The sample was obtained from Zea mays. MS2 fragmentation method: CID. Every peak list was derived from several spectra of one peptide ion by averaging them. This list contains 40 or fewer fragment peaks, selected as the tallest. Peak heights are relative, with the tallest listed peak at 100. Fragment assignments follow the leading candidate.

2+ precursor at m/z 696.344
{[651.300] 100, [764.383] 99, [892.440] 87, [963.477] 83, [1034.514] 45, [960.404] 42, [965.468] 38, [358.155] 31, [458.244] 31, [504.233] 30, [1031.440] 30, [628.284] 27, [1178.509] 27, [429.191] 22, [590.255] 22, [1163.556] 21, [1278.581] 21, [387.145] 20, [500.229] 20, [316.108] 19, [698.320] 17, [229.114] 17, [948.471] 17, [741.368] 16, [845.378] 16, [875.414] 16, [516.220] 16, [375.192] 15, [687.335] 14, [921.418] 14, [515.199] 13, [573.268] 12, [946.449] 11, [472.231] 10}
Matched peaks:
- y3 +EAR, 375.192
- y4 +E, 504.233
- y5 +F, 651.300
- y6 +L, 764.383
- y7 +Q, 892.440
- y8 +A, 963.477
- y9 +A, 1034.514
- y10 +E, 1163.556
- y11 +D, 1278.581
- b2 +ID, 229.114
- b3 +E, 358.155
- b4 +A, 429.191
- b5 +A, 500.229
- b6 +Q, 628.284
- b7 +L, 741.368
- y7-NH3, 875.414
- y8-NH3, 946.449
- y10-H2O^2, 573.268
- a5, 472.231
- parent-H2O^2, 687.335
- internal DEA, 316.108
- internal DEAA, 387.145
Ranked matches: {"IDEAAQLFEEAR": "99%"}
Modified residues: none | Order taken from the database: E10-R12